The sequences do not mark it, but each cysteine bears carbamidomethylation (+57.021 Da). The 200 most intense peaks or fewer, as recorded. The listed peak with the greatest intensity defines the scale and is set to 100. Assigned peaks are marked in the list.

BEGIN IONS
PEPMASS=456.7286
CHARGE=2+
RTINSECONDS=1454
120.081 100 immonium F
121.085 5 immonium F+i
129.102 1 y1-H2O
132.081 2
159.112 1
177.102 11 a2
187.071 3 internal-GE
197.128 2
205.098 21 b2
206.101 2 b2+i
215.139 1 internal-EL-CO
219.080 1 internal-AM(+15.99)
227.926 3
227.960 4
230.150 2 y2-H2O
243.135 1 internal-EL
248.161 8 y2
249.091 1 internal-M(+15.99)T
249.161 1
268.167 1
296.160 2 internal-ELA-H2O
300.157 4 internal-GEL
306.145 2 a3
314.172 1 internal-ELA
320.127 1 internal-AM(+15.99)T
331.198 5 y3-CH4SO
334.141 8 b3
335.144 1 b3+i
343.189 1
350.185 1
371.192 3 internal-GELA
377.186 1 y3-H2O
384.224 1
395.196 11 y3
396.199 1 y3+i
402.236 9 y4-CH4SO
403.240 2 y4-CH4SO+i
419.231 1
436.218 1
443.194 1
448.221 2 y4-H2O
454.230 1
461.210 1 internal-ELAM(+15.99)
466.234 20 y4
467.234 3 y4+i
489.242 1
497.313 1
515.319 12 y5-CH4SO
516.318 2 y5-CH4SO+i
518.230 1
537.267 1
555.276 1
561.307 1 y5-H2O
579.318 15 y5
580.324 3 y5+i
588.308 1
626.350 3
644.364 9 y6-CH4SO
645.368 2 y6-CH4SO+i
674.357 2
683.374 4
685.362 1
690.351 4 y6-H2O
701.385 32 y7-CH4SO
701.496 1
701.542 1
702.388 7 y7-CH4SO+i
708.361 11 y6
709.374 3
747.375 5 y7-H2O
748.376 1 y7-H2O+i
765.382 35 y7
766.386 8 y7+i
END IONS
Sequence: FGELAM(+15.99)TK 0.99
Formula: C40H65N9O13S | Calculated monoisotopic mass: 911.4423 Da | Intensity explained: 90% | Backbone bonds with an ion: 6 of 7 | Protein: Trifunctional enzyme subunit alpha, mitochondrial (HADHA, G5CBK7) | Observed mass: 911.443 Da | Order not fixed by the main ion series: T7-K8

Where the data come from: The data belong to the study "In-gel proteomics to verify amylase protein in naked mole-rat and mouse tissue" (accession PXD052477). Species listed for the study: Mus musculus and Heterocephalus glaber. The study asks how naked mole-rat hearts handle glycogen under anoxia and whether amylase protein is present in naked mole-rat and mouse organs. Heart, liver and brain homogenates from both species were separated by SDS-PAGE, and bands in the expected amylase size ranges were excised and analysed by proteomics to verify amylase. Tissue homogenized in RIPA, SDS-PAGE, gel bands (22-65 kDa) excised, reduced, alkylated, trypsin digested, StageTip cleanup; nanoLC C18 on Orbitrap Exploris 480 with FAIMS (-40/-60 V), DDA top 12. Experimental condition: extract: in-gel tryptic digest. Proteolysis: trypsin. Instrument: Orbitrap Exploris 480 (fragmentation by HCD).